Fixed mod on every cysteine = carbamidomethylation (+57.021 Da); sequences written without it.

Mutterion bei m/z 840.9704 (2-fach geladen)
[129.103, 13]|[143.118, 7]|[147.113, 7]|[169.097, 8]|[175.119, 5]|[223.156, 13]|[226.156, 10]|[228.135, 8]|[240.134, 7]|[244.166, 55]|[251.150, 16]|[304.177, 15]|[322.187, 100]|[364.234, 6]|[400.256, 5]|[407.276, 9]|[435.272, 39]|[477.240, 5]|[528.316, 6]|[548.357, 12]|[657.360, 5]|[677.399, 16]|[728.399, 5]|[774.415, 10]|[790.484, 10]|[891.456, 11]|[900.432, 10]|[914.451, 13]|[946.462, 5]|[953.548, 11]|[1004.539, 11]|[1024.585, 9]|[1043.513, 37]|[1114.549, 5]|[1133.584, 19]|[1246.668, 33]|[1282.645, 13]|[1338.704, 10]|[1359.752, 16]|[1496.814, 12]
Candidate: ALHIIELYAEQGVPK, probability 0.99
Modified residues: none; Molecular formula: C78H125N19O22; Matched intensity: 78%; Bond coverage: 13 of 14; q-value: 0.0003; Taxon: Verticillium dahliae; Measured neutral mass: 1679.926 Da; Order not fixed by the main ion series: A1-L2
Ion assignments:
147.113: y1
244.166: y2
400.256: y4
528.316: y5
657.360: y6
728.399: y7
891.456: y8
1004.539: y9
1133.584: y10
1246.668: y11
1359.752: y12
1496.814: y13
322.187: b3
435.272: b4
548.357: b5
677.399: b6
790.484: b7
953.548: b8
1024.585: b9
1338.704: b12
129.103: y1-H2O
226.156: y2-H2O
304.177: b3-H2O
407.276: a4
223.156: internal LH-CO
251.150: internal LH
364.234: internal LHI

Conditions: Organism: Verticillium dahliae JR2. Sample conditions: strain: JR2; material: mycelium; medium: simulated xylem medium; time: 2 days; extract: GFP pull-down eluate. Proteins were digested with trypsin. The instrument in this experiment was Q Exactive HF. Where isotope peaks gave a fragment's charge, it was converted to its singly charged m/z.